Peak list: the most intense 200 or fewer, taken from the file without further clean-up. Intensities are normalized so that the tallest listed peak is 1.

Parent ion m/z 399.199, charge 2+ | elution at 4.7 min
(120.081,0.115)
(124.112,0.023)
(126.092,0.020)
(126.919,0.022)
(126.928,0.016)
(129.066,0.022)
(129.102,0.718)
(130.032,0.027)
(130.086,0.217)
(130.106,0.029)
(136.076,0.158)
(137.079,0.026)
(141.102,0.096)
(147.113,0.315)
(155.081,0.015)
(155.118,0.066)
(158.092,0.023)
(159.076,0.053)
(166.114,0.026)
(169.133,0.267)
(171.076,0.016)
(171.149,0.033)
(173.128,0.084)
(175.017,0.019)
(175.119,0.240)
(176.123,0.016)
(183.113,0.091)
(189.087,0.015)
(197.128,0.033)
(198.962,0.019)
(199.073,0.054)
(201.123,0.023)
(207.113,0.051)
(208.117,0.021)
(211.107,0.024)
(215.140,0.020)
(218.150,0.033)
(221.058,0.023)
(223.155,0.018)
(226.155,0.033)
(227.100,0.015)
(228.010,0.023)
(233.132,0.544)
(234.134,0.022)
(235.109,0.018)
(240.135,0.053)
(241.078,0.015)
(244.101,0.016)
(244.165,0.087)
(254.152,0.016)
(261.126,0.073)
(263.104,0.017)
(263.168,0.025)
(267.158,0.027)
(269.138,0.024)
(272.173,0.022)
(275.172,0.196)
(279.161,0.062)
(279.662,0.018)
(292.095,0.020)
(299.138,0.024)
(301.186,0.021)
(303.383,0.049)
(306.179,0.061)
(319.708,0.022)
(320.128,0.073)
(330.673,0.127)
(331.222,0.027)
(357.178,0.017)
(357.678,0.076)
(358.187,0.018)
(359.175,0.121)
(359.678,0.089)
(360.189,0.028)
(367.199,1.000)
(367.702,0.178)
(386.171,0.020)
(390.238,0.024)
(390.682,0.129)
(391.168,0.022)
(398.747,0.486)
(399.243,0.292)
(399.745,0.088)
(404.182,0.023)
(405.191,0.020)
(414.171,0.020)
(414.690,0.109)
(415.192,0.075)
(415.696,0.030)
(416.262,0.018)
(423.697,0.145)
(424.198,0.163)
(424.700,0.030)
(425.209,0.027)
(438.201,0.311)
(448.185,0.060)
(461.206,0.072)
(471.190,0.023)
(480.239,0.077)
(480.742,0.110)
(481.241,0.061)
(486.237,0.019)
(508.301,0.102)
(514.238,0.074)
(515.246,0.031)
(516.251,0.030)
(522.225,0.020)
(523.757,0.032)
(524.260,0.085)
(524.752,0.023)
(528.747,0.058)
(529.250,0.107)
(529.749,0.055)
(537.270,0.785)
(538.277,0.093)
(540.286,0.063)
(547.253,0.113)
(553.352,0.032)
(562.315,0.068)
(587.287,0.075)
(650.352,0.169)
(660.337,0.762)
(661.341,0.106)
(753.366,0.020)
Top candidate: M[+15.9949]IVM[+31.9898]GAK (good, 90%)
Chemical formula: C32H60N8O11S2
Calculated monoisotopic mass: 796.3823 Da
Explained intensity: 44%
Cleavages seen: 6 of 6
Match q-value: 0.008
Marked peaks: 129.102 -> y1-H2O, 130.086 -> y1-NH3, 130.106 -> y1-H2O M+1, 147.113 -> y1, 197.128 -> b2-CH4SO, 201.123 -> y2-NH3, 218.150 -> y2, 233.132 -> a2, 234.134 -> a2 M+1, 261.126 -> b2, 269.138 -> y5^2+, 275.172 -> y3, 292.095 -> internal M[+31.9898]GA, 320.128 -> internal VM[+31.9898]G, 360.189 -> b3, 367.199 -> precursor-CH4SO^2+, 367.702 -> precursor-CH4SO^2+ M+1, 390.682 -> precursor-NH3^2+, 438.201 -> y4, 516.251 -> b5-CH4SO, 537.270 -> y5, 538.277 -> y5 M+1, 587.287 -> b6-CH4SO, 650.352 -> y6

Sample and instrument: Protease: trypsin. Fragmentation method: HCD.